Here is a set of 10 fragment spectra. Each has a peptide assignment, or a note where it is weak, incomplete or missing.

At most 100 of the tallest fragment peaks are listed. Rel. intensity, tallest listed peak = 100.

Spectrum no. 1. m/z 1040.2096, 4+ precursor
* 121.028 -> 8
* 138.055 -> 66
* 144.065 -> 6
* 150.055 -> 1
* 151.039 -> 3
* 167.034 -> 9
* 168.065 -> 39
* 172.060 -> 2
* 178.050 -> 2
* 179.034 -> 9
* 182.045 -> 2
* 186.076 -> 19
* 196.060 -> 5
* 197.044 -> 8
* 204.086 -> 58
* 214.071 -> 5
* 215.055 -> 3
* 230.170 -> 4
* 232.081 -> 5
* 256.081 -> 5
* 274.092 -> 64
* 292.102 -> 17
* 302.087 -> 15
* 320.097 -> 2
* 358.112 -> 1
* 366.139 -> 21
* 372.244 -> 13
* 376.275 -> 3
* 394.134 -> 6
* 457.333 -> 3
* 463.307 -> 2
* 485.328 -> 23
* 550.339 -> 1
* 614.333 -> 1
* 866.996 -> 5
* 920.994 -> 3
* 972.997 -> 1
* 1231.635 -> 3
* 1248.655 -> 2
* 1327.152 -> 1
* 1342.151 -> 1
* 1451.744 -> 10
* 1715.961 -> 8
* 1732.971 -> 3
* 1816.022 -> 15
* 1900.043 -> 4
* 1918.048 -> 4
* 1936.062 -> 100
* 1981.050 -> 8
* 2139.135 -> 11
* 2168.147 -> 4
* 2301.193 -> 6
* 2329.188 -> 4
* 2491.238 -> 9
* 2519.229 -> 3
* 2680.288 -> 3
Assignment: [TMT6plex]-AAIPSALDTNSSK[TMT6plex], glycosylated (about 2425 Da of glycan, composition uncertain)
Probability correct: 90%
Other contenders: none
Peak assignments: 138.055 = oxonium HexNAc fragment, 144.065 = oxonium HexNAc fragment, 168.065 = oxonium HexNAc-2H2O, 186.076 = oxonium HexNAc-H2O, 204.086 = oxonium HexNAc, 230.170 = tag ion, 274.092 = oxonium NeuAc-H2O, 292.102 = oxonium NeuAc, 366.139 = oxonium HexHexNAc, 372.244 = b2, 376.275 = y1, 457.333 = a3, 463.307 = y2, 485.328 = b3, 550.339 = y3, 866.996 = Y0++, 1231.635 = y10-NH3, 1248.655 = y10, 1732.971 = Y0, 1936.062 = Y1, 2139.135 = Y2, 2301.193 = Y3

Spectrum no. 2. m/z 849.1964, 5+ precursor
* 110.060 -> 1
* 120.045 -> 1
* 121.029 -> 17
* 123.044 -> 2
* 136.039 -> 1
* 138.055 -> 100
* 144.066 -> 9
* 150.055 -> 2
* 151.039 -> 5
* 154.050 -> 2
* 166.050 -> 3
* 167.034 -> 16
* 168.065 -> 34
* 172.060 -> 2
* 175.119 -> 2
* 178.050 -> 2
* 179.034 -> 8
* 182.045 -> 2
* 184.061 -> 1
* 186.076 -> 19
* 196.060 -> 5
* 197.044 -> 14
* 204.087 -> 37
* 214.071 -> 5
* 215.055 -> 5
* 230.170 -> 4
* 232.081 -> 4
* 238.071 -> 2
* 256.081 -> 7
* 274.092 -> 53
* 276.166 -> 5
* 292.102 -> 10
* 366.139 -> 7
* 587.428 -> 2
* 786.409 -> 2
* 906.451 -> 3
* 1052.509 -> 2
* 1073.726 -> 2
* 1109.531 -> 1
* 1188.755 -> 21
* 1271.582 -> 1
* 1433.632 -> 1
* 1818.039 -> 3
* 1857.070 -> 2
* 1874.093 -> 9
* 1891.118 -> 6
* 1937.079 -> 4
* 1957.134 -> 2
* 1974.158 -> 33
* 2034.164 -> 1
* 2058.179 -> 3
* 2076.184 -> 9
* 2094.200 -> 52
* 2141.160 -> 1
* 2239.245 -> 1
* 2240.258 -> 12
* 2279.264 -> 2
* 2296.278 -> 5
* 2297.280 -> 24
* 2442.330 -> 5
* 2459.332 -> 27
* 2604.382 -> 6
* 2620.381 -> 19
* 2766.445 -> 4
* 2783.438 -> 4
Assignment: [TMT6plex]-K[TMT6plex]K[TMT6plex]EDALN[Glycan:HexNAc4Hex5Fuc1NeuAc2]ETR
Probability correct: 90%
Other contenders: none
Calculated monoisotopic mass: 4240.9447 Da
Backbone bonds with an ion: 5 of 9
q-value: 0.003
Taxon: Homo sapiens
Peak assignments: 138.055 = oxonium HexNAc fragment, 144.066 = oxonium HexNAc fragment, 168.065 = oxonium HexNAc-2H2O, 175.119 = y1, 186.076 = oxonium HexNAc-H2O, 204.087 = oxonium HexNAc, 230.170 = tag ion, 274.092 = oxonium NeuAc-H2O, 276.166 = y2, 292.102 = oxonium NeuAc, 366.139 = oxonium HexHexNAc, 587.428 = b1, 1073.726 = b3, 1188.755 = b4, 1891.118 = Y0, 2094.200 = Y1, 2240.258 = Y1+Fuc, 2297.280 = Y2, 2459.332 = Y3, 2783.438 = Y5

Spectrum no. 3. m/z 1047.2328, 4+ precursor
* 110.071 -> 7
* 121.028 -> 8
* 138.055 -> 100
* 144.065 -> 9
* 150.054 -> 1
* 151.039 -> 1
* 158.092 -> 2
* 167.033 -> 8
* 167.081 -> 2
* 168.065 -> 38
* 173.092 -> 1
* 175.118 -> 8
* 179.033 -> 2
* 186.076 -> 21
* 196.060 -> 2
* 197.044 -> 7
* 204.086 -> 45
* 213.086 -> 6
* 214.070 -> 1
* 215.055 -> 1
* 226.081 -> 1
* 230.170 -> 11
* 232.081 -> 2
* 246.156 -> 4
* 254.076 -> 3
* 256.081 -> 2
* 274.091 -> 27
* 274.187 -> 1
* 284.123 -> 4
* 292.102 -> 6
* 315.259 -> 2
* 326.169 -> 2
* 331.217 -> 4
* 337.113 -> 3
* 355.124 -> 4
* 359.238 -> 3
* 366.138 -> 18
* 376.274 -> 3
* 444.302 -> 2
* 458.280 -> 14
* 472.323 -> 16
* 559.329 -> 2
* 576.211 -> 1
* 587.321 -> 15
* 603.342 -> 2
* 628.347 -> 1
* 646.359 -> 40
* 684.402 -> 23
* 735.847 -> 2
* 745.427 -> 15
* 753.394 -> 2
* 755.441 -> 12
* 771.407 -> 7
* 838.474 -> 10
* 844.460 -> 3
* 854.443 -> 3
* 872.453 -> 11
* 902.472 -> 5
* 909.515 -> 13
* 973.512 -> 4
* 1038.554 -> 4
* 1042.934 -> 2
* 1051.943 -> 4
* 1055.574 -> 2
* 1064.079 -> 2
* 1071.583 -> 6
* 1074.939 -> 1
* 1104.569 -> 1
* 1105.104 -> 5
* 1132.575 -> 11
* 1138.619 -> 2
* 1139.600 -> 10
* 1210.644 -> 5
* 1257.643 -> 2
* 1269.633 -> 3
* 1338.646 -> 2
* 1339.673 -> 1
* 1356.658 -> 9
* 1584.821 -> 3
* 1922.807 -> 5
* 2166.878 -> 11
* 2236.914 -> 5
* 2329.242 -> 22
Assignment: none found

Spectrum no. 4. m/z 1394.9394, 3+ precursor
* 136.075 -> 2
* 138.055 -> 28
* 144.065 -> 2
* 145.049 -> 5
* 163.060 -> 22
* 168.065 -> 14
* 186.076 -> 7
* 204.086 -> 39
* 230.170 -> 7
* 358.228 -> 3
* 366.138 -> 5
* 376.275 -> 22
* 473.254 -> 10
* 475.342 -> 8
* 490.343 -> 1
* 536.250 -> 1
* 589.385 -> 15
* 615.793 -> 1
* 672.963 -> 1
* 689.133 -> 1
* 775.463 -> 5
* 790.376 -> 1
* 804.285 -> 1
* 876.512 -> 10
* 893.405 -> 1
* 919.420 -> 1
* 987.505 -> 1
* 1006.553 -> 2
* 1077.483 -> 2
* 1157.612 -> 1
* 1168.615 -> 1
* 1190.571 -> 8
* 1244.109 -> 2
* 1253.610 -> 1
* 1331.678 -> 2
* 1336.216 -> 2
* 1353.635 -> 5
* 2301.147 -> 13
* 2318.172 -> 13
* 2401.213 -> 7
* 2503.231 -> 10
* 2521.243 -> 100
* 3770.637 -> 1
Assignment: [TMT6plex]-QDN[Glycan:HexNAc2Hex9]ETGIYYETWNVK[TMT6plex]
Probability correct: 90%
Other contenders: none
Calculated monoisotopic mass: 4181.7974 Da
Backbone bonds with an ion: 9 of 14
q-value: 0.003
Taxon: Homo sapiens
Peak assignments: 136.075 = immonium Y, 138.055 = oxonium HexNAc fragment, 144.065 = oxonium HexNAc fragment, 168.065 = oxonium HexNAc-2H2O, 186.076 = oxonium HexNAc-H2O, 204.086 = oxonium HexNAc, 230.170 = tag ion, 358.228 = b1, 366.138 = oxonium HexHexNAc, 376.275 = y1, 473.254 = b2, 475.342 = y2, 589.385 = y3, 775.463 = y4, 876.512 = y5, 1168.615 = y7, 1331.678 = y8, 2318.172 = Y0, 2521.243 = Y1

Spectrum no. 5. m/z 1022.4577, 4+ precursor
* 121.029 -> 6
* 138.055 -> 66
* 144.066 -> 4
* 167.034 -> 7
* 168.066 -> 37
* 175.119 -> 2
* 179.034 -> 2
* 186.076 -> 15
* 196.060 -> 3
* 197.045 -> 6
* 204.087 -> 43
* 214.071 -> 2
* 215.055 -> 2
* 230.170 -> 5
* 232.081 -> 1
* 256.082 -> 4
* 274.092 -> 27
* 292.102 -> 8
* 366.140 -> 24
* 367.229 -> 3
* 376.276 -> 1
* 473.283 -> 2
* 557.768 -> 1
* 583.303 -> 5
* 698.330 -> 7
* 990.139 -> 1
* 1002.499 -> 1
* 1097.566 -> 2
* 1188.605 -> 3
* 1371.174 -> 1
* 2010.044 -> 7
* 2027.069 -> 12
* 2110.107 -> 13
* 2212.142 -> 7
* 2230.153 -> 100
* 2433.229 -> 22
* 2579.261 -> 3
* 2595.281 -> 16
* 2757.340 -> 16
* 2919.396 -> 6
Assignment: [TMT6plex]-HTDDLTSLN[Glycan:HexNAc4Hex5Fuc1NeuAc1]NTLANIR
Probability correct: 90%
Other contenders: none
Calculated monoisotopic mass: 4085.7996 Da
Backbone bonds with an ion: 5 of 15
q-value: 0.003
Taxon: Homo sapiens
Peak assignments: 138.055 = oxonium HexNAc fragment, 144.066 = oxonium HexNAc fragment, 168.066 = oxonium HexNAc-2H2O, 175.119 = y1, 186.076 = oxonium HexNAc-H2O, 204.087 = oxonium HexNAc, 230.170 = tag ion, 274.092 = oxonium NeuAc-H2O, 292.102 = oxonium NeuAc, 366.140 = oxonium HexHexNAc, 367.229 = b1, 473.283 = y4, 583.303 = b3, 698.330 = b4, 1188.605 = Y1+Fuc++, 2027.069 = Y0, 2230.153 = Y1, 2433.229 = Y2, 2595.281 = Y3, 2757.340 = Y4, 2919.396 = Y5

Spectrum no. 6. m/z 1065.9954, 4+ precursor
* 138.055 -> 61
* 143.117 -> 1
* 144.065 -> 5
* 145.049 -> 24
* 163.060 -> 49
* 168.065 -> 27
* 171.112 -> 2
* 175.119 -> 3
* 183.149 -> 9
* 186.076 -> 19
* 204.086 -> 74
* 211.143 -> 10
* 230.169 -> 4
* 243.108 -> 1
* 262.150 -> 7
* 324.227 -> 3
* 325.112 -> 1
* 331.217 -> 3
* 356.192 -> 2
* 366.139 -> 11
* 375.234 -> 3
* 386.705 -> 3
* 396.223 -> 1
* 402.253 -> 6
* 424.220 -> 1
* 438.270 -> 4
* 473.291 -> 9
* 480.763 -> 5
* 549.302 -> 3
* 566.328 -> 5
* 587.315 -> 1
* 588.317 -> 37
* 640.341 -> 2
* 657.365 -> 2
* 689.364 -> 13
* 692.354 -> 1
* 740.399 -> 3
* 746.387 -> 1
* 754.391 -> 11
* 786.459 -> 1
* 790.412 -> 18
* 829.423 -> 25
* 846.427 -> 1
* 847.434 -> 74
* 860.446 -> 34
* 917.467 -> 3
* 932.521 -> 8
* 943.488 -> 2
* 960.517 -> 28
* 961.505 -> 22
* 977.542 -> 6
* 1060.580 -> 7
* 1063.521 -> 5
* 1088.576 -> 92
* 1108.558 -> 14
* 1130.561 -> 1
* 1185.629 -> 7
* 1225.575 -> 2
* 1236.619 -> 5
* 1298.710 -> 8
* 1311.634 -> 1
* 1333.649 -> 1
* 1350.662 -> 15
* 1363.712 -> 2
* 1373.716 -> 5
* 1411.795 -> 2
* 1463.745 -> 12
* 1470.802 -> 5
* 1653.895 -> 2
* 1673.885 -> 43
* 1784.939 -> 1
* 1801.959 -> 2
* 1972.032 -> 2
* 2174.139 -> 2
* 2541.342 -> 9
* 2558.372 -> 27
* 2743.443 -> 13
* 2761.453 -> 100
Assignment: [TMT6plex]-TAADTTGLQPILNQFTPAN[Glycan:HexNAc2Hex8]ISR
Probability correct: 90%
Other contenders: none
Calculated monoisotopic mass: 4259.9516 Da
Backbone bonds with an ion: 17 of 21
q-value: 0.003
Taxon: Homo sapiens
Peak assignments: 138.055 = oxonium HexNAc fragment, 143.117 = internal GL-CO, 144.065 = oxonium HexNAc fragment, 168.065 = oxonium HexNAc-2H2O, 171.112 = internal GL, 175.119 = y1, 183.149 = internal PI-CO, 186.076 = oxonium HexNAc-H2O, 204.086 = oxonium HexNAc, 211.143 = internal PI, 230.169 = tag ion, 243.108 = internal NQ, 262.150 = y2, 324.227 = internal PIL, 331.217 = b1, 356.192 = internal LNQ, 366.139 = oxonium HexHexNAc, 375.234 = y3, 396.223 = internal GLQP, 402.253 = b2, 438.270 = internal PILN, 473.291 = b3, 566.328 = internal PILNQ, 588.317 = b4, 640.341 = y6-NH3, 657.365 = y6, 689.364 = b5, 740.399 = y7-H2O, 790.412 = b6, 829.423 = b7-H2O, 847.434 = b7, 932.521 = a8, 960.517 = b8, 1060.580 = a9, 1088.576 = b9, 1130.561 = y10-NH3, 1185.629 = b10, 1298.710 = b11, 1411.795 = b12, 1470.802 = y13, 1653.895 = b14, 2558.372 = Y0, 2761.453 = Y1

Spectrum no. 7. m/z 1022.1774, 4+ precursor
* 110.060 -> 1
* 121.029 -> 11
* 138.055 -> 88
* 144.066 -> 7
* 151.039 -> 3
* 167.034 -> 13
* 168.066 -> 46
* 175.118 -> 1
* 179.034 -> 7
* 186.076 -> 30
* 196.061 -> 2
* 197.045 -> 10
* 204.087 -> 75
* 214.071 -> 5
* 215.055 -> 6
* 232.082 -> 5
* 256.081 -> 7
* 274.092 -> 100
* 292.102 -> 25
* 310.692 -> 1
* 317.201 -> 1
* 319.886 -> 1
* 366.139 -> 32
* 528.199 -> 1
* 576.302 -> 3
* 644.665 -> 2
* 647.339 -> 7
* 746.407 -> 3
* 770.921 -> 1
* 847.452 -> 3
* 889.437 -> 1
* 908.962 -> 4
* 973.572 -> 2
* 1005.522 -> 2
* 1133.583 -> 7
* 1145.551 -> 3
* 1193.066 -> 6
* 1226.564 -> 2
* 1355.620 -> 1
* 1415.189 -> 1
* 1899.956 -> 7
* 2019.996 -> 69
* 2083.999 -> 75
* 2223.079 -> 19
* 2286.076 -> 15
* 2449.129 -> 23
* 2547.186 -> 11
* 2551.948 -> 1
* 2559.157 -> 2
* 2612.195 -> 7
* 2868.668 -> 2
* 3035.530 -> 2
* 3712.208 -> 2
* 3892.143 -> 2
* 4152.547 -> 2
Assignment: [TMT6plex]-SC[Carbamidomethyl]VAVTSAQPQN[Glycan:HexNAc4Hex5NeuAc2]M[Oxidation]SR
Probability correct: 90%
Other contenders: none
Calculated monoisotopic mass: 4084.6808 Da
Backbone bonds with an ion: 8 of 14
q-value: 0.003
Taxon: Homo sapiens
Peak assignments: 138.055 = oxonium HexNAc fragment, 144.066 = oxonium HexNAc fragment, 168.066 = oxonium HexNAc-2H2O, 175.118 = y1, 186.076 = oxonium HexNAc-H2O, 204.087 = oxonium HexNAc, 274.092 = oxonium NeuAc-H2O, 292.102 = oxonium NeuAc, 317.201 = b1, 366.139 = oxonium HexHexNAc, 528.199 = oxonium Hex2HexNAc, 576.302 = b3, 647.339 = b4, 746.407 = b5, 847.452 = b6, 1005.522 = b8, 1133.583 = b9, 2083.999 = Y1, 2449.129 = Y3

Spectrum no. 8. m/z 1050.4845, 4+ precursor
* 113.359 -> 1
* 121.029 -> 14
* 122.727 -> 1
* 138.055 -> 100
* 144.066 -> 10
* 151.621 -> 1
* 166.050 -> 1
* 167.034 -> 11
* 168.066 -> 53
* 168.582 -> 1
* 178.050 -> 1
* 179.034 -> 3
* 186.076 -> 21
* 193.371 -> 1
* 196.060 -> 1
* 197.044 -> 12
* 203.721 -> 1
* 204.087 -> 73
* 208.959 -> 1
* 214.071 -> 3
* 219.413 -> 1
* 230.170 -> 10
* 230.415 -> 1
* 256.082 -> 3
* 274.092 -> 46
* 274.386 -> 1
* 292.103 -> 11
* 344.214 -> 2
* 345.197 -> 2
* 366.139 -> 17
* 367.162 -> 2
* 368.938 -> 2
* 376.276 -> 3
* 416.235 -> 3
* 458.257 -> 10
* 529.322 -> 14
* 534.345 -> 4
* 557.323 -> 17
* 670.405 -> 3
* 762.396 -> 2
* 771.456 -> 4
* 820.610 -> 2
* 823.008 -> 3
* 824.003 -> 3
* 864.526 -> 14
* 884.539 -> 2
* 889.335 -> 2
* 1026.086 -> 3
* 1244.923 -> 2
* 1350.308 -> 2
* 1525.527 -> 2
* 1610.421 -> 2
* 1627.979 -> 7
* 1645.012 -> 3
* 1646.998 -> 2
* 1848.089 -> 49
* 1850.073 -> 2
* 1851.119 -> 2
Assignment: [TMT6plex]-NNVITLNITGK[TMT6plex] carrying about 2554 Da of N-glycan of unsettled composition
Probability correct: 90%
Other contenders: none
Peak assignments: 138.055 = oxonium HexNAc fragment, 144.066 = oxonium HexNAc fragment, 168.066 = oxonium HexNAc-2H2O, 186.076 = oxonium HexNAc-H2O, 204.087 = oxonium HexNAc, 230.170 = tag ion, 274.092 = oxonium NeuAc-H2O, 292.103 = oxonium NeuAc, 344.214 = b1, 366.139 = oxonium HexHexNAc, 376.276 = y1, 458.257 = b2, 534.345 = y3, 557.323 = b3, 670.405 = b4, 771.456 = b5, 823.008 = Y0++, 884.539 = b6, 1026.086 = Y2++, 1645.012 = Y0, 1848.089 = Y1

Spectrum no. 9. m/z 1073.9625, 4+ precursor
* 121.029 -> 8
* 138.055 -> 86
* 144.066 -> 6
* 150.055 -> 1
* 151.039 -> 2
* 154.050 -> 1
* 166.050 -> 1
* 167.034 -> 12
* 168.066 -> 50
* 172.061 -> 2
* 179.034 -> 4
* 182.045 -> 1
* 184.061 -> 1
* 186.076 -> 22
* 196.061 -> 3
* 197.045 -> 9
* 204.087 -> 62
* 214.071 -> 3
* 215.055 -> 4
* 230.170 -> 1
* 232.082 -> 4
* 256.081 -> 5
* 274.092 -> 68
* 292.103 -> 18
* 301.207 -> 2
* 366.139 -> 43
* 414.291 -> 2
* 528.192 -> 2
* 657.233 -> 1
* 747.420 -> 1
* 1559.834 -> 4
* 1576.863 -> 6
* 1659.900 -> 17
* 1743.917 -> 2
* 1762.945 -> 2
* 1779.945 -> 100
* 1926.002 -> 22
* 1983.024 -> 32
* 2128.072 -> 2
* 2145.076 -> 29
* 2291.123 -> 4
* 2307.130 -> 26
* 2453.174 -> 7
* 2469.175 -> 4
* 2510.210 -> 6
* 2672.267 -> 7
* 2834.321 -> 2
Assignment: [TMT6plex]-ALGFEN[Glycan:HexNAc5Hex6Fuc1NeuAc2]ATQALGR
Probability correct: 90%
Other contenders: none
Calculated monoisotopic mass: 4291.8197 Da
Backbone bonds with an ion: 3 of 12
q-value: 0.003
Taxon: Homo sapiens
Peak assignments: 138.055 = oxonium HexNAc fragment, 144.066 = oxonium HexNAc fragment, 168.066 = oxonium HexNAc-2H2O, 186.076 = oxonium HexNAc-H2O, 204.087 = oxonium HexNAc, 230.170 = tag ion, 274.092 = oxonium NeuAc-H2O, 292.103 = oxonium NeuAc, 301.207 = b1, 366.139 = oxonium HexHexNAc, 414.291 = b2, 528.192 = oxonium Hex2HexNAc, 657.233 = oxonium HexHexNAcNeuAc, 747.420 = b5, 1576.863 = Y0, 1779.945 = Y1, 1926.002 = Y1+Fuc, 1983.024 = Y2, 2145.076 = Y3, 2307.130 = Y4, 2469.175 = Y5

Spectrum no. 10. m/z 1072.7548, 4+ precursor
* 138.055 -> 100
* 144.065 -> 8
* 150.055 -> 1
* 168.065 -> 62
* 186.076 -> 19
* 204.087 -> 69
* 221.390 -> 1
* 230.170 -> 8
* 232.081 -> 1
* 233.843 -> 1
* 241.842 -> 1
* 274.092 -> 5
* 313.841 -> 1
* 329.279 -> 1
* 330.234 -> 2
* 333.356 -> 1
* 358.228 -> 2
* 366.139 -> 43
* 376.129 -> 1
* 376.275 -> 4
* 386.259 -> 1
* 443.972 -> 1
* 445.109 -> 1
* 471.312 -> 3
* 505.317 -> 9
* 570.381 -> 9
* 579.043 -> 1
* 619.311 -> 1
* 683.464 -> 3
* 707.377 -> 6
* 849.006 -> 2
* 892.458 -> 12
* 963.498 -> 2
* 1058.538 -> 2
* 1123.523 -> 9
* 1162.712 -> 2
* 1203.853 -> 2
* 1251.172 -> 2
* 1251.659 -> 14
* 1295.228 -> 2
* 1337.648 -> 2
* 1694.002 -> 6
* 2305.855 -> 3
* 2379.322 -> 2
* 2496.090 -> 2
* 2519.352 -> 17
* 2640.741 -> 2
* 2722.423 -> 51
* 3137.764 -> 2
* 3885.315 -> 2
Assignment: [TMT6plex]-QLVLNLTGNTLC[Carbamidomethyl]AGGASDEK[TMT6plex], glycosylated (about 1769 Da of glycan, composition uncertain)
Probability correct: 90%
Other contenders: none
Peak assignments: 138.055 = oxonium HexNAc fragment, 144.065 = oxonium HexNAc fragment, 168.065 = oxonium HexNAc-2H2O, 186.076 = oxonium HexNAc-H2O, 204.087 = oxonium HexNAc, 230.170 = tag ion, 330.234 = a1, 358.228 = b1, 366.139 = oxonium HexHexNAc, 376.275 = y1, 471.312 = b2, 505.317 = y2, 570.381 = b3, 683.464 = b4, 707.377 = y4, 892.458 = y7, 963.498 = y8, 1123.523 = y9, 1337.648 = y11, 2519.352 = Y0, 2722.423 = Y1

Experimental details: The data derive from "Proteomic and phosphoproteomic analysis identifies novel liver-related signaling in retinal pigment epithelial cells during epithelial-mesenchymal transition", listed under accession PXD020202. The specimen is from Homo sapiens. Protease used: trypsin. Source instrument: Q Exactive. The software merged each recognised isotope cluster into one peak at charge 1.